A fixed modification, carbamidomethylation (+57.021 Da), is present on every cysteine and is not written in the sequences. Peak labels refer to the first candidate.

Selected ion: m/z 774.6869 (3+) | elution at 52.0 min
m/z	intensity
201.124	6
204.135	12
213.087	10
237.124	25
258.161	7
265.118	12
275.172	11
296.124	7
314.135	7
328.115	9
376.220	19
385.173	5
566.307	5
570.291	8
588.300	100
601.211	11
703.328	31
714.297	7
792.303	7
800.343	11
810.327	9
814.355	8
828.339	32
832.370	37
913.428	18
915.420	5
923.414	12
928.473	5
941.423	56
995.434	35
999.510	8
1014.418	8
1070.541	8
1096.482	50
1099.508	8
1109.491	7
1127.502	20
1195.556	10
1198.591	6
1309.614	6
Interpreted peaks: 204.135: y2 +GK | 275.172: y3 +A | 376.220: y4 +T | 588.300: y6 +PD | 703.328: y7 +D | 832.370: y8 +E | 995.434: y9 +Y | 1096.482: y10 +T | 1195.556: y11 +V | 714.297: b7 | 828.339: b9 +GG | 941.423: b10 +L | 1127.502: b11 +W | 237.124: y5-H2O++ | 570.291: y6-H2O | 814.355: y8-H2O | 810.327: b9-H2O | 923.414: b10-H2O | 1109.491: b11-H2O | 1309.614: b13-H2O | 800.343: a9 | 913.428: a10 | 1099.508: a11 | 201.124: int(VT) | 213.087: int(PD) | 265.118: int(TY) | 296.124: int(PDT-H2O) | 314.135: int(PDT) | 328.115: int(PDD) | 385.173: int(PDTA) | 601.211: int(PDDSGE)
Potential peptides:
  LPDDSGEGGLWVTYEDPDTAGK (confident)
Mods: none
Elemental formula: C101H148N24O39
Precursor error: +2.3 ppm
Explained intensity: 91%
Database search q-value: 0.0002

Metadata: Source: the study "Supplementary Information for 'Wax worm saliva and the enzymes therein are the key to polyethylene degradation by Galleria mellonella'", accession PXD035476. Organism(s): Galleria mellonella. Recorded for this sample: material: saliva; time: larva; medium: beeswax. Digestion protease: trypsin. MS/MS acquired on Q Exactive HF.